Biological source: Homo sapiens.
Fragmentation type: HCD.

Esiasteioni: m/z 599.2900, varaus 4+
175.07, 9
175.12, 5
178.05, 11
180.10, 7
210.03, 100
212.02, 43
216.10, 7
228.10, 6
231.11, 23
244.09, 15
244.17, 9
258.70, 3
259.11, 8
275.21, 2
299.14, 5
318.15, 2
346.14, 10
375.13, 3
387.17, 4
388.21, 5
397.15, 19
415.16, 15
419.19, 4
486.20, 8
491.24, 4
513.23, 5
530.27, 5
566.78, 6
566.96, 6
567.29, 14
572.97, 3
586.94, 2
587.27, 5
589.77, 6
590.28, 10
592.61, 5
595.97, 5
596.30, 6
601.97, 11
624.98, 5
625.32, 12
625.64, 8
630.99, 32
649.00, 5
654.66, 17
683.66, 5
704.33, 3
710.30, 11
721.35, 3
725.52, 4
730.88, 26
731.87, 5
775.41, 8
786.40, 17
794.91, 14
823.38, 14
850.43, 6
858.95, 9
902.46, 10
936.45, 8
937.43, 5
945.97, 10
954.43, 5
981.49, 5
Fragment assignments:
  275.21 y2
  258.70 y4^2+
  730.88 y12^2+
  794.91 y13^2+
  530.27 y13^3+
  858.95 y14^2+
  572.97 y14^3+
  902.46 y15^2+
  601.97 y15^3+
  945.97 y16^2+
  630.99 y16^3+
  981.49 y17^2+
  654.66 y17^3+
  683.66 y18^3+
  259.11 b2
  346.14 b3
  786.40 y13-NH3^2+
  850.43 y14-NH3^2+
  415.16 b4-H2O
  486.20 b5-H2O
  231.11 a2
  318.15 a3
ID: (pyro)-QFSSASSQQGQEEKEEDLKKK
Chance of being right: 99%
Also possible: n/a
Precursor error: -1.6 ppm | Share of listed intensity explained: 37% | Taxon: Homo sapiens